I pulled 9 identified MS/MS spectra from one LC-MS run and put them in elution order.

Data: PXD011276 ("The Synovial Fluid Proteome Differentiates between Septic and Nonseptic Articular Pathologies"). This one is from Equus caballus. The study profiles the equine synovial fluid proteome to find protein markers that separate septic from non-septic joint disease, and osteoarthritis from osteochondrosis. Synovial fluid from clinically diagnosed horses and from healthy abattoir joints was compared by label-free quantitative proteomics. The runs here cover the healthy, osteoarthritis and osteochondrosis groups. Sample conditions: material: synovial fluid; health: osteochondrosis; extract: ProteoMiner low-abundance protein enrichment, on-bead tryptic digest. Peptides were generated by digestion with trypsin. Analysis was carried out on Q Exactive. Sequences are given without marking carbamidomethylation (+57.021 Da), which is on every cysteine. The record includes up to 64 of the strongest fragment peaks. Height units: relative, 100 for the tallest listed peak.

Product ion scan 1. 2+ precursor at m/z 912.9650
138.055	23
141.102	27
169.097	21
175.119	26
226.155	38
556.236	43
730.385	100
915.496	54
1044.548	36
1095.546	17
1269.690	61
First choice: APSGENPKEGKPQAGTTR 0.90
Chemical formula: C75H125N25O28
Marked peaks:
- y1, 175.119
- y7, 730.385
- y9, 915.496
- y10, 1044.548
- y12, 1269.690
- b2, 169.097
- b6, 556.236
- b11, 1095.546
- a2, 141.102
- internal PK, 226.155

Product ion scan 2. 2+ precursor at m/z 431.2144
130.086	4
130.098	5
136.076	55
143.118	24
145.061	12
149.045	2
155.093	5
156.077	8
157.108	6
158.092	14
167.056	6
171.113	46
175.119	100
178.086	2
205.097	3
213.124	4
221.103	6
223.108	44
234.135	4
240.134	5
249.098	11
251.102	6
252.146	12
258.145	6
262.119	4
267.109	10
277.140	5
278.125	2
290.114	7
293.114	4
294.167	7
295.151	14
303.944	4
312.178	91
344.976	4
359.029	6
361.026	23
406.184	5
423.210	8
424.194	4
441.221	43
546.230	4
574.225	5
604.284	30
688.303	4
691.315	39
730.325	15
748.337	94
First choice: LGSYEHR 0.99
Chemical formula: C37H56N12O12
Marked peaks:
- y1, 175.119
- y2, 312.178
- y3, 441.221
- y4, 604.284
- y5, 691.315
- y6, 748.337
- b2, 171.113
- b3, 258.145
- y1-H2O, 157.108
- y1-NH3, 158.092
- y2-H2O, 294.167
- y2-NH3, 295.151
- y3-H2O, 423.210
- y3-NH3, 424.194
- y6-H2O, 730.325
- b3-H2O, 240.134
- a2, 143.118
- internal GS, 145.061
- internal SY-CO, 223.108
- internal EH-H2O, 249.098
- internal SY, 251.102
- internal EH, 267.109
- internal YE, 293.114
- Imm-Y, 136.076

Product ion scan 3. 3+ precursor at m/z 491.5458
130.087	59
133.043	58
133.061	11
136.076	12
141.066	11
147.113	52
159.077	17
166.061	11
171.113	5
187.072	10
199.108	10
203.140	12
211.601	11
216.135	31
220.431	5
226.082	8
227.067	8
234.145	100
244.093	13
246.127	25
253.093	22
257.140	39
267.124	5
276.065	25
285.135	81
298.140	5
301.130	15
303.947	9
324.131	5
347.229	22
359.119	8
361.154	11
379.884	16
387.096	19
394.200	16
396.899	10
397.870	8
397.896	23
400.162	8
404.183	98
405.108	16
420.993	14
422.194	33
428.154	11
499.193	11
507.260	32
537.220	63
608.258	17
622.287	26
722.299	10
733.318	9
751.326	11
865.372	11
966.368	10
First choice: HFHDANEDCISK 0.99
Chemical formula: C61H89N19O22S
Marked peaks:
- y1, 147.113
- y2, 234.145
- y3, 347.229
- y4, 507.260
- y5, 622.287
- y6, 751.326
- y7, 865.372
- b2, 285.135
- b3, 422.194
- b3^2, 211.601
- b4, 537.220
- b5, 608.258
- b6, 722.299
- b8, 966.368
- y1-NH3, 130.087
- y2-H2O, 216.135
- y6-H2O, 733.318
- b2-H2O, 267.124
- b3-H2O, 404.183
- a2, 257.140
- a3, 394.200
- internal DA-CO, 159.077
- internal DA, 187.072
- internal NE-H2O, 226.082
- internal NE, 244.093
- internal HD, 253.093
- internal DC, 276.065
- internal HDA, 324.131
- internal NED, 359.119
- internal CIS, 361.154
- internal EDC-H2O, 387.096
- internal FHD, 400.162
- internal EDC, 405.108
- Imm-C(cam), 133.043

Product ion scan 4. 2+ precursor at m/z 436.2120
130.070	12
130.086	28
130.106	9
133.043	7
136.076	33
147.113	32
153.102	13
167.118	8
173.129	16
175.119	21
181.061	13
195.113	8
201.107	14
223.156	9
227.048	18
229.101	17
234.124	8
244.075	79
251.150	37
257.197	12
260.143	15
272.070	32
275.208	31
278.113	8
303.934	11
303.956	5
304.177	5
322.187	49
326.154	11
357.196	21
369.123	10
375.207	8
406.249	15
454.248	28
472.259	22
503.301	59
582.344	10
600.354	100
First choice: [-17.0265]-QCPPMKK 0.99
Chemical formula: C37H62N10O10S2
Marked peaks:
- y1, 147.113
- y2, 275.208
- y3, 406.249
- y4, 503.301
- y5, 600.354
- b2, 272.070
- b3, 369.123
- y1-NH3, 130.086
- y2-H2O, 257.197
- a2, 244.075
- internal PP-CO, 167.118
- internal PP, 195.113
- internal PM-CO, 201.107
- internal PM, 229.101
- internal MK, 260.143
- internal PPM, 326.154
- internal PMK, 357.196
- internal PPMK, 454.248
- Imm-C(cam), 133.043

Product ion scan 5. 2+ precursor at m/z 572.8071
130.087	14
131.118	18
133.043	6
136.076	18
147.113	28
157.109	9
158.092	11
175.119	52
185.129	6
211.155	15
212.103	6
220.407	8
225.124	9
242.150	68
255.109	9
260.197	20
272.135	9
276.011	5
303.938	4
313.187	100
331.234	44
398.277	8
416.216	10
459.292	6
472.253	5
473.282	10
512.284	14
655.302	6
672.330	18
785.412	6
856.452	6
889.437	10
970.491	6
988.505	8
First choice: RVSEAELANR 0.99
Chemical formula: C46H81N17O17
Marked peaks:
- y1, 175.119
- y4, 473.282
- y8, 889.437
- y9, 988.505
- b4, 472.253
- b6, 672.330
- b7, 785.412
- b8, 856.452
- b9, 970.491
- y1-H2O, 157.109
- y1-NH3, 158.092
- y2-NH3, 272.135
- b6-NH3, 655.302

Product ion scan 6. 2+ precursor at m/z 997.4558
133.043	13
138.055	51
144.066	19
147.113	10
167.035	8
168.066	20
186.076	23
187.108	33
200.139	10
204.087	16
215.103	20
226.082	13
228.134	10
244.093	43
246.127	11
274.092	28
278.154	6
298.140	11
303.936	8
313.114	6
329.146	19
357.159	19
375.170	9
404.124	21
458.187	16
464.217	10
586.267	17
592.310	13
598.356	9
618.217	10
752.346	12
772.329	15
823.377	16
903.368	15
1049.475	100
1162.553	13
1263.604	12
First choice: DVNECLTIPEACKGEMK 0.99
Chemical formula: C81H136N22O30S3
Marked peaks:
- y1, 147.113
- y2, 278.154
- y4, 464.217
- y5, 592.310
- y6, 752.346
- y7, 823.377
- y9, 1049.475
- y10, 1162.553
- y11, 1263.604
- b2, 215.103
- b3, 329.146
- b4, 458.187
- b5, 618.217
- a2, 187.108
- internal NE-H2O, 226.082
- internal NE, 244.093
- internal PEA, 298.140
- internal CLT-H2O, 357.159
- internal CLT, 375.170
- internal NEC, 404.124
- internal PEACK, 586.267
- Imm-C(cam), 133.043

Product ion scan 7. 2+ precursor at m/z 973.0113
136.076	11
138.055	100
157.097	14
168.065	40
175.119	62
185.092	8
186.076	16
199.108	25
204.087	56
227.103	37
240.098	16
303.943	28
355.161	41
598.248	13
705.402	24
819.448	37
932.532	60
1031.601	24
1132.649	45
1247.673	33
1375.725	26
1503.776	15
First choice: KSPEQQDTVLNGNFIVR 0.99
Chemical formula: C84H137N25O28
Marked peaks:
- y1, 175.119
- y6, 705.402
- y7, 819.448
- y8, 932.532
- y9, 1031.601
- y10, 1132.649
- y11, 1247.673
- y12, 1375.725
- b2-NH3, 199.108
- internal SP-CO, 157.097
- internal SP, 185.092
- internal PE, 227.103
- internal PEQ, 355.161
- internal PEQQD, 598.248

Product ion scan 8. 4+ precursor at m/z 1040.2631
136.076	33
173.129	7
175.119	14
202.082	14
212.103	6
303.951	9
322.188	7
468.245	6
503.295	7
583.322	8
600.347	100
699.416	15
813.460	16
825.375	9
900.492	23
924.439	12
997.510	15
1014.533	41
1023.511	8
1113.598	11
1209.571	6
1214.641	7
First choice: [-17.0265]-QLKDNENVVGEYSSELEKHQLYIDETVNSNVPTNIR 0.90
Chemical formula: C179H281N49O65
Marked peaks:
- y1, 175.119
- y4, 503.295
- y5, 600.347
- y6, 699.416
- y7, 813.460
- y8, 900.492
- y9, 1014.533
- y10, 1113.598
- y11, 1214.641
- b4, 468.245
- b7, 825.375
- b8, 924.439
- b9, 1023.511
- b11, 1209.571
- y5-NH3, 583.322
- y9-NH3, 997.510
- internal NS, 202.082
- Imm-Y, 136.076

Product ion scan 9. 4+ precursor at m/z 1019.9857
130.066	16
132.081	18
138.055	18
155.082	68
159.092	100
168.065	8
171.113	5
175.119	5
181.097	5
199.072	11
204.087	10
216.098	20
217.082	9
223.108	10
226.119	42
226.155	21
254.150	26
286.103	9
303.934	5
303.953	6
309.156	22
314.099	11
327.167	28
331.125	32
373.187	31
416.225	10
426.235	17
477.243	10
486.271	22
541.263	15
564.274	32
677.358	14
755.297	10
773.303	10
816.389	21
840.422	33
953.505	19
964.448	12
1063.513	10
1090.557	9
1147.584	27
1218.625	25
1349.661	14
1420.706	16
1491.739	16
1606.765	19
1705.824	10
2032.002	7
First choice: DTSSGGTGQPQFISQDWPGVPTQVDAAMAGHIYISGSASR 0.90
Chemical formula: C175H266N50O61S
Marked peaks:
- y1, 175.119
- y5, 477.243
- y6, 564.274
- y7, 677.358
- y8, 840.422
- y9, 953.505
- y10, 1090.557
- y11, 1147.584
- y12, 1218.625
- y13, 1349.661
- y14, 1420.706
- y15, 1491.739
- y16, 1606.765
- y17, 1705.824
- y20, 2032.002
- b2, 217.082
- b2-H2O, 199.072
- b3-H2O, 286.103
- b9-H2O, 773.303
- internal PG, 155.082
- internal SQ, 216.098
- internal QP, 226.119
- internal PGV, 254.150
- internal PTQ-H2O, 309.156
- internal PTQ, 327.167
- internal SQD, 331.125
- internal PQF, 373.187
- internal VPTQ, 426.235
- internal PQFI, 486.271
- internal PTQVD, 541.263
- Imm-W, 159.092